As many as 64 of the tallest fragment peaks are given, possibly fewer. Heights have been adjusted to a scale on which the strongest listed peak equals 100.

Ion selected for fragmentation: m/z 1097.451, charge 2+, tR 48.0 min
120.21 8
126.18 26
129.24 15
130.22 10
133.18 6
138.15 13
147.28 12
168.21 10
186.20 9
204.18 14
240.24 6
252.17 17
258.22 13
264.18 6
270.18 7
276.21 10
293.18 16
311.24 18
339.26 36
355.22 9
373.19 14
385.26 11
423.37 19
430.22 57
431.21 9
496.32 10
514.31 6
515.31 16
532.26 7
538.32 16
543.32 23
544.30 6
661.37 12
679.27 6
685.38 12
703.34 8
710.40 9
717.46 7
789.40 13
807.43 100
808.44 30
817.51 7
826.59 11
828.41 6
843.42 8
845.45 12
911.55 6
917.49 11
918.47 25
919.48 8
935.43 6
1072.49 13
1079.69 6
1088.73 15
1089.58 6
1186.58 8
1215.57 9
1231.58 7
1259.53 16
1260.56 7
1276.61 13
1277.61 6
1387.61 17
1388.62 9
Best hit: (pyro)-QTC(cam)GLC(cam)GTFNHQPGDDFEK
Match probability: 0.99
Modified residues: cyclisation to pyroglutamate on the N-terminus, carbamidomethylation on C3 and carbamidomethylation on C6
Calculated mass: 2192.8892 Da
Intensity explained: 65%
Bond coverage: 13 of 18
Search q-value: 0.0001
Protein: Uncharacterized protein (A0A913YQI2)
Protein positions: 1041-1059
Measured neutral mass: 2192.887 Da
Peak labels: {"imm. F": 120.21, "y1-H2O": 129.24, "y1": 147.28, "y2-H2O": 258.22, "y2": 276.21, "b3-H2O": 355.22, "b3": 373.19, "y3": 423.37, "b4": 430.22, "b4 13C": 431.21, "a5": 515.31, "y4": 538.32, "b5": 543.32, "b5 13C": 544.30, "b6-H2O": 685.38, "b6": 703.34, "y6": 710.40, "y7-H2O": 789.40, "y7": 807.43, "y7 13C": 808.44, "y14-H2O^2": 817.51, "y14^2": 826.59, "b8-H2O": 843.42, "y16^2": 911.55, "y8-H2O": 917.49, "y8-NH3": 918.47, "y8-NH3 13C": 919.48, "y8": 935.43, "y9": 1072.49, "parent-H2O^2": 1088.73, "y10": 1186.58, "a11": 1231.58, "b11": 1259.53, "b11 13C": 1260.56, "b12": 1387.61, "b12 13C": 1388.62}

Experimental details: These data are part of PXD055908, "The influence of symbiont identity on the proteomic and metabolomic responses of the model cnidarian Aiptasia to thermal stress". In terms of species, the sample is from Exaiptasia diaphana. Recorded for this sample: material: host tissue fraction (symbionts removed). For digestion, trypsin was used. Data were collected with HCD fragmentation on Orbitrap Fusion Lumos. Fragment masses are of low resolution, good to about 0.5 m/z.